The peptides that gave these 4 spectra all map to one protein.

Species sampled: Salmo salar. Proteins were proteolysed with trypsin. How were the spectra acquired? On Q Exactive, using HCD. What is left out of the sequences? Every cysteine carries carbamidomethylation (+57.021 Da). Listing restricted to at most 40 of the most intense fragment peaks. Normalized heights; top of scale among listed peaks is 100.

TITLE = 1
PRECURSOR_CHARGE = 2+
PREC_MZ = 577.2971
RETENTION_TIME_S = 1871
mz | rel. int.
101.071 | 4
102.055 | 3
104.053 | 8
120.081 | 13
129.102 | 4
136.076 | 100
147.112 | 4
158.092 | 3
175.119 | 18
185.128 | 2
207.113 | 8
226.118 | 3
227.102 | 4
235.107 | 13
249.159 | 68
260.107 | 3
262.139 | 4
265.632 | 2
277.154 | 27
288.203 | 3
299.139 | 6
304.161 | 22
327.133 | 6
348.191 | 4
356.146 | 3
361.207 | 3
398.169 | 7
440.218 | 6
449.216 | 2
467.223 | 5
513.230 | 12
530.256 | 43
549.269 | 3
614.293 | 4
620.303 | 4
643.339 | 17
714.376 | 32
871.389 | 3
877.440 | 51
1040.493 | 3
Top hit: LYYALPEER, probability 99%
Ions assigned: [(175.119, "y1 +R"), (304.161, "y2 +E"), (530.256, "y4 +PE"), (265.632, "y4++"), (643.339, "y5 +L"), (714.376, "y6 +A"), (877.440, "y7 +Y"), (277.154, "b2 +LY"), (440.218, "b3 +Y"), (158.092, "y1-NH3"), (513.230, "y4-NH3"), (249.159, "a2"), (185.128, "int. AL"), (207.113, "int. YA-CO"), (227.102, "int. PE"), (235.107, "int. YA"), (299.139, "int. YY-CO"), (327.133, "int. YY"), (348.191, "int. YAL"), (356.146, "int. PEE"), (398.169, "int. YYA"), (102.055, "imm. E"), (136.076, "imm. Y")]

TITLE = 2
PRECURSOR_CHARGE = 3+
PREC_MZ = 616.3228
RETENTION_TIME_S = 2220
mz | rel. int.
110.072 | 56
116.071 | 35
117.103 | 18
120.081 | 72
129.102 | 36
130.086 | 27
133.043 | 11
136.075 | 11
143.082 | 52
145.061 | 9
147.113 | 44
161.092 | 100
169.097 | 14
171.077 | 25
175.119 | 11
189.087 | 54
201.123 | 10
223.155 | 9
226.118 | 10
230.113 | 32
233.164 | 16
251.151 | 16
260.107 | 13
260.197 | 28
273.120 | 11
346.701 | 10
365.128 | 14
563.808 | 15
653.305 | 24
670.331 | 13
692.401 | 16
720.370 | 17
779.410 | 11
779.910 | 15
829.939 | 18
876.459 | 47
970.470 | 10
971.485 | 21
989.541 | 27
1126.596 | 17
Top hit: TSTGNFLHIGVCSNVLK, probability 99%
Ions assigned: [(147.113, "y1 +K"), (260.197, "y2 +L"), (720.370, "y6"), (876.459, "y8 +GV"), (989.541, "y9 +I"), (1126.596, "y10 +H"), (563.808, "y10++"), (779.410, "y14++"), (829.939, "y15++ +T"), (189.087, "b2 +TS"), (971.485, "b9"), (129.102, "y1-H2O"), (130.086, "y1-NH3"), (171.077, "b2-H2O"), (161.092, "a2"), (223.155, "int. LH-CO"), (251.151, "int. LH"), (260.107, "int. VC"), (273.120, "int. TGN"), (110.072, "imm. H"), (120.081, "imm. F"), (133.043, "imm. C(cam)"), (779.910, "y14++ isotope")]

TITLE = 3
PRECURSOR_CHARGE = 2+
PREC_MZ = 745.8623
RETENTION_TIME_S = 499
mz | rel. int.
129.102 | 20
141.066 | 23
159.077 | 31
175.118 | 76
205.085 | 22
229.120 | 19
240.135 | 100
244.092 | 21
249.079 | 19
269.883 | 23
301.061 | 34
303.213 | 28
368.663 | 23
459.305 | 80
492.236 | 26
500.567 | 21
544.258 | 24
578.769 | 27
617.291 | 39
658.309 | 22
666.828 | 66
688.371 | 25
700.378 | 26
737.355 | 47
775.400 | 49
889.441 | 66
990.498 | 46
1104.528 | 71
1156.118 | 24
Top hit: ASVENTNSNDGVKR, probability 99%
Ions assigned: [(175.118, "y1 +R"), (303.213, "y2 +K"), (459.305, "y4 +GV"), (688.371, "y6 +ND"), (775.400, "y7 +S"), (889.441, "y8 +N"), (990.498, "y9 +T"), (1104.528, "y10 +N"), (617.291, "y11++ +E"), (666.828, "y12++ +V"), (159.077, "b2 +AS"), (544.258, "y10-NH3++"), (658.309, "y12-NH3++"), (141.066, "b2-H2O"), (240.135, "b3-H2O"), (737.355, "parent-NH3++"), (229.120, "int. VE"), (244.092, "int. EN")]

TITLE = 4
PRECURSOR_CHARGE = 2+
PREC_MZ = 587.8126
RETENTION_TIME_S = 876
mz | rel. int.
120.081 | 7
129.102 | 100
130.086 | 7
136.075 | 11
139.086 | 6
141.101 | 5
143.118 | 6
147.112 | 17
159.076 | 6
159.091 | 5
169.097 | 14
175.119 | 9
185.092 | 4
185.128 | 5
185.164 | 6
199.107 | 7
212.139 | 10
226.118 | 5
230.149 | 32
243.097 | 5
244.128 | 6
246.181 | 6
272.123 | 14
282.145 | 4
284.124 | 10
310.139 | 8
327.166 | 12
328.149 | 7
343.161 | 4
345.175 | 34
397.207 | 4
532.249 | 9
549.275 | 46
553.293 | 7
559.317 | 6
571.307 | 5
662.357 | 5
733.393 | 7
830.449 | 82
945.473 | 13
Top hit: TKDPAIPYNR, probability 99%
Ions assigned: [(175.119, "y1 +R"), (549.275, "y4 +PYN"), (662.357, "y5 +I"), (733.393, "y6 +A"), (830.449, "y7 +P"), (945.473, "y8 +D"), (230.149, "b2 +TK"), (345.175, "b3 +D"), (532.249, "y4-NH3"), (212.139, "b2-H2O"), (327.166, "b3-H2O"), (328.149, "b3-NH3"), (141.101, "int. PA-CO"), (169.097, "int. PA"), (185.128, "int. AI"), (244.128, "int. KD"), (284.124, "int. DPA"), (397.207, "int. DPAI"), (136.075, "imm. Y")]

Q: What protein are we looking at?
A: Complement C3 (LOC106605128, A0ABM3ETF7).